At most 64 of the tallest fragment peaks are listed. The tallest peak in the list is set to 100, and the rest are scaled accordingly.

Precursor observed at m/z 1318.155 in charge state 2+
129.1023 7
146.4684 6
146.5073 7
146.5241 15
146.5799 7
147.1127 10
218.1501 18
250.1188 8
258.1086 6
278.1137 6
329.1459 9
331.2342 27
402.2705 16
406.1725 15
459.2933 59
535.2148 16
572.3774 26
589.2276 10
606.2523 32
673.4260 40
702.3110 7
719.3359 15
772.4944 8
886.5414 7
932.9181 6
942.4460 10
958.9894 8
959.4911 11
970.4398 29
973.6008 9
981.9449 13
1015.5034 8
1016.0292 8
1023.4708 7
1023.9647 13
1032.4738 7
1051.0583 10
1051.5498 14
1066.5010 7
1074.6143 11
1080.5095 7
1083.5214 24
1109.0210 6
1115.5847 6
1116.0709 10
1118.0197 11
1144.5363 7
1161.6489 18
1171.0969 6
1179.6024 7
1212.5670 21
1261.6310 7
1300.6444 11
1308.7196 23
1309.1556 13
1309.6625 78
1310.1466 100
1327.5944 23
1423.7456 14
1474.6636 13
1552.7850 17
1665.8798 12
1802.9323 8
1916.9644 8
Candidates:
1. NYQEAINHLEDFSTSNVTLGALAK, high, 99%
Modifications: none
Monoisotopic mass: 2634.2926 Da
Explained intensity: 68%
From protein: Tetratricopeptide TPR_2 repeat-containing protein (Celly_0260, F0RH57)
Location: 149-172
Organism: Cellulophaga lytica
Observed mass: 2634.295 Da
Residues the ladder does not order: N1-Y2, T14-S15
Fragment annotation:
129.1023  y1-H2O
147.1127  y1
218.1501  y2
250.1188  a2
258.1086  int. QE
278.1137  b2
329.1459  int. QEA
331.2342  y3
402.2705  y4
406.1725  b3
459.2933  y5
535.2148  b4
572.3774  y6
589.2276  b5-NH3
606.2523  b5
673.4260  y7
702.3110  b6-NH3
719.3359  b6
772.4944  y8
886.5414  y9
942.4460  a8
958.9894  y18²⁺
959.4911  y18²⁺+i
970.4398  b8
981.9449  b17²⁺
1023.4708  b18-H2O²⁺
1023.9647  b18-NH3²⁺
1032.4738  b18²⁺
1051.0583  y20²⁺
1066.5010  b9-NH3
1074.6143  y11
1083.5214  b9
1144.5363  b21-NH3²⁺
1161.6489  y12
1171.0969  y22-NH3²⁺
1179.6024  y22²⁺
1212.5670  b10
1308.7196  y13
1309.1556  precursor-H2O²⁺
1327.5944  b11
1423.7456  y14
1474.6636  b12
1552.7850  y15
1665.8798  y16
1802.9323  y17
1916.9644  y18

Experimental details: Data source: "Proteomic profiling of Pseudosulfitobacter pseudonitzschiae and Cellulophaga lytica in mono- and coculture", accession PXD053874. The study covers Cellulophaga lytica and Pseudosulfitobacter pseudonitzschiae. The sample: material: cells from agar colonies; medium: RMAR agar (1.2% agar). Digestion was done with trypsin. The spectra come from Orbitrap Exploris 480, and fragmentation was by HCD.